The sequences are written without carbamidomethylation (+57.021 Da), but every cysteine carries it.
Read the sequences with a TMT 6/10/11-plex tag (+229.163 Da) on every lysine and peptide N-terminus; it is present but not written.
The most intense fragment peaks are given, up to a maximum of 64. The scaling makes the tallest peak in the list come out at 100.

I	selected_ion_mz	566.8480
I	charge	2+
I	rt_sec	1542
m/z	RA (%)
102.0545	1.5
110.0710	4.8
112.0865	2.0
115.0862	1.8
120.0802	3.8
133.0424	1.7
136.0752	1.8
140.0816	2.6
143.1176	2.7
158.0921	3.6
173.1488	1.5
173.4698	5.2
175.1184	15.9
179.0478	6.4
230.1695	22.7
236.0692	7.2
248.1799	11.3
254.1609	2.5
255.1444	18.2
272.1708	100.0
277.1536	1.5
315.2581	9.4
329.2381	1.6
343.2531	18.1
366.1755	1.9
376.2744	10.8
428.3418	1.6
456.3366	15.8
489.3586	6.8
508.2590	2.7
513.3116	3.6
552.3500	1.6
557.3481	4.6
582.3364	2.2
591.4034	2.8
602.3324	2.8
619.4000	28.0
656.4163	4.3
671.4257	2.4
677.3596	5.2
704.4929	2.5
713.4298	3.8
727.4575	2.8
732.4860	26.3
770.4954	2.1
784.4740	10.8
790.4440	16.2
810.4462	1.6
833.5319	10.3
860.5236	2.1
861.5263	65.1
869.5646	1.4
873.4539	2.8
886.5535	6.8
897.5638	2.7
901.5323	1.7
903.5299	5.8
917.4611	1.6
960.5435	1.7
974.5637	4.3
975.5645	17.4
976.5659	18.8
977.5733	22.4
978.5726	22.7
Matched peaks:
- Imm-E, 102.05
- Imm-R-17, 112.09
- Imm-Y, 136.08
- y1-17, 158.09
- y1, 175.12
- whole tag, 230.17
- y2-18, 254.16
- y2-17, 255.14
- y2, 272.17
- internal-LY, 277.15
- a1, 315.26
- b1, 343.25
- a2, 428.34
- b2, 456.34
- a3, 591.40
- b3, 619.40
- y5, 677.36
- a4, 704.49
- b4, 732.49
- y6, 790.44
- a5, 833.53
- b5, 861.53
Best hit: ILYLEPR - high, 99%
Modified residues: only the fixed ones | Formula: C51[13C]4H90N11[15N]O13 | Calculated mass: 1131.6855 Da | Cleavages seen: 6 of 6 | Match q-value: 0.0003 | Precursor neutral mass: 1131.681 Da | Order not fixed by the main ion series: none

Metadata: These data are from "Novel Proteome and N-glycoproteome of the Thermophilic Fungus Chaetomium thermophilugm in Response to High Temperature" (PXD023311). The specimen is from Thermochaetoides thermophila. Sample conditions: strain: CGMCC 3.17990; material: mycelium; medium: CCM medium; time: 3 days growth; temperature: 30, 50 and 55 °C mixed in one TMT set; fraction: 17. For digestion, trypsin was used. Fragmentation: HCD; instrument: Q Exactive Plus.